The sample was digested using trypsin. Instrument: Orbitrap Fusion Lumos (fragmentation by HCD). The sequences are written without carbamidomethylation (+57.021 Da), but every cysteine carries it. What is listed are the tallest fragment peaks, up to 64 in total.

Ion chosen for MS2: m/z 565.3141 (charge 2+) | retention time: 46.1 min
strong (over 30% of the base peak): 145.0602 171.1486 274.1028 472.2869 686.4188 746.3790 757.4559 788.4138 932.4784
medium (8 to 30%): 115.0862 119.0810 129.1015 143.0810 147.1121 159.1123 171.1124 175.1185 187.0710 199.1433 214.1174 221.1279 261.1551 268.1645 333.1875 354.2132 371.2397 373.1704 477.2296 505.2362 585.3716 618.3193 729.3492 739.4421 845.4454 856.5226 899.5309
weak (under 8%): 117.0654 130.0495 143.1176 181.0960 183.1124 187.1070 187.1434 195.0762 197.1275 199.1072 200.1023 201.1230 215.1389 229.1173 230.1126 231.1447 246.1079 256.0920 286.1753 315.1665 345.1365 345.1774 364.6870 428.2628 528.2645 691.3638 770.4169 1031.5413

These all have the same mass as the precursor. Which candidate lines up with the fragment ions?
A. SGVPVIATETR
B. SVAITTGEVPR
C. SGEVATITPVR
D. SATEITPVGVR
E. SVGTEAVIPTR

Choose C, SGEVATITPVR. Matches (b and y ions) = 2 for A, 3 for B, 10 for C, 2 for D and 4 for E.

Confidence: near certain, 99%
Matched peaks:
- 175.1185: y1
- 371.2397: y3
- 472.2869: y4
- 585.3716: y5
- 686.4188: y6
- 757.4559: y7
- 856.5226: y8
- 145.0602: b2
- 274.1028: b3
- 373.1704: b4
- 354.2132: y3-NH3
- 739.4421: y7-H2O
- 256.0920: b3-H2O
- 117.0654: a2
- 246.1079: a3
- 345.1774: a4
- 143.1176: int(VA-CO)
- 171.1124: int(VA)
- 181.0960: int(TP-H2O)
- 187.0710: int(GE)
- 187.1434: int(TI-CO)
- 197.1275: int(PV)
- 199.1072: int(TP)
- 201.1230: int(EV-CO)
- 215.1389: int(TI)
- 229.1173: int(EV)
- 268.1645: int(ATI-H2O)
- 286.1753: int(ATI)